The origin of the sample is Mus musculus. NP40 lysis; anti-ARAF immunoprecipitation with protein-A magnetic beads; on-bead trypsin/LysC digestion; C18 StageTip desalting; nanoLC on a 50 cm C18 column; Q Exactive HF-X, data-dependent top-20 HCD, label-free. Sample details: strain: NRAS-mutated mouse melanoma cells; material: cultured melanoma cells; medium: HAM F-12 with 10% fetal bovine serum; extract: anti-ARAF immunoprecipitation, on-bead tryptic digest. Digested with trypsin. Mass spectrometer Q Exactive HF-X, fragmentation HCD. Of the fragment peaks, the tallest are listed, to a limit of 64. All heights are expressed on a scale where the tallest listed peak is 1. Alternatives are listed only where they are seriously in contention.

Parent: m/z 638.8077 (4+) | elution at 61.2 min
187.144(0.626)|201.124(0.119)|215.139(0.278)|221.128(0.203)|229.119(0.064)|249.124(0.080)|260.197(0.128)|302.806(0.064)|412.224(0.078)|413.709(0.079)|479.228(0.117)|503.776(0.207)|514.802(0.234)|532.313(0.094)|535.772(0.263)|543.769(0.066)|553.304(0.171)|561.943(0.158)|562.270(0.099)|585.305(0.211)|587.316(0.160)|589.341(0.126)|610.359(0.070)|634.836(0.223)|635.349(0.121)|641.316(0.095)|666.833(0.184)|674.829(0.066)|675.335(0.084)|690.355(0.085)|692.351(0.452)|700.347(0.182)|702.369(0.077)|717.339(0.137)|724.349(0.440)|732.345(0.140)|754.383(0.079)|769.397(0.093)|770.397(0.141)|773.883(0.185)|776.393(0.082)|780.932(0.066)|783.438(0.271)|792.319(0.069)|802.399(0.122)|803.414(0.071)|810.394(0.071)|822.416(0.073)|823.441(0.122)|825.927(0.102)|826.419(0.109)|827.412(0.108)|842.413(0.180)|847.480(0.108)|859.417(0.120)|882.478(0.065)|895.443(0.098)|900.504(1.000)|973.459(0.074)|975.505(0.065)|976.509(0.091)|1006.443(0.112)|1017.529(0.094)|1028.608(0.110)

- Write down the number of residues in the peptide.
  A total of 23 residues.

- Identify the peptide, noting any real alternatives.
  TIIDM[Oxidation]SSANGVDYVIMGM[Oxidation]PHRGR
Estimated probability: 0.90
Close rivals: TIIDM[Oxidation]SSANGVDYVIM[Oxidation]GMPHRGR, probability 0.05
These differ only in where the modification sits.

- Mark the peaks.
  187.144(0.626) a2|201.124(0.119) ?|215.139(0.278) b2|221.128(0.203) ?|229.119(0.064) ?|249.124(0.080) ?|260.197(0.128) ?|302.806(0.064) ?|412.224(0.078) ?|413.709(0.079) y7++|479.228(0.117) y8++|503.776(0.207) y9-CH4SO++|514.802(0.234) ?|532.313(0.094) ?|535.772(0.263) y9++|543.769(0.066) ?|553.304(0.171) y10-CH4SO++|561.943(0.158) ?|562.270(0.099) ?|585.305(0.211) y10++|587.316(0.160) ?|589.341(0.126) ?|610.359(0.070) ?|634.836(0.223) y11-CH4SO++|635.349(0.121) ?|641.316(0.095) ?|666.833(0.184) y11++|674.829(0.066) ?|675.335(0.084) ?|690.355(0.085) ?|692.351(0.452) y12-CH4SO++|700.347(0.182) b7-CH4SO|702.369(0.077) ?|717.339(0.137) ?|724.349(0.440) y12++|732.345(0.140) ?|754.383(0.079) ?|769.397(0.093) y6|770.397(0.141) y14-CH4SO++|773.883(0.185) y13++|776.393(0.082) ?|780.932(0.066) ?|783.438(0.271) ?|792.319(0.069) ?|802.399(0.122) y14++|803.414(0.071) ?|810.394(0.071) ?|822.416(0.073) ?|823.441(0.122) ?|825.927(0.102) ?|826.419(0.109) y7|827.412(0.108) y15-CH4SO++|842.413(0.180) ?|847.480(0.108) ?|859.417(0.120) y15++|882.478(0.065) ?|895.443(0.098) ?|900.504(1.000) ?|973.459(0.074) y18-NH3++|975.505(0.065) ?|976.509(0.091) ?|1006.443(0.112) b10|1017.529(0.094) ?|1028.608(0.110) ?

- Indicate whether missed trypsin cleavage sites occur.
  1, after R21.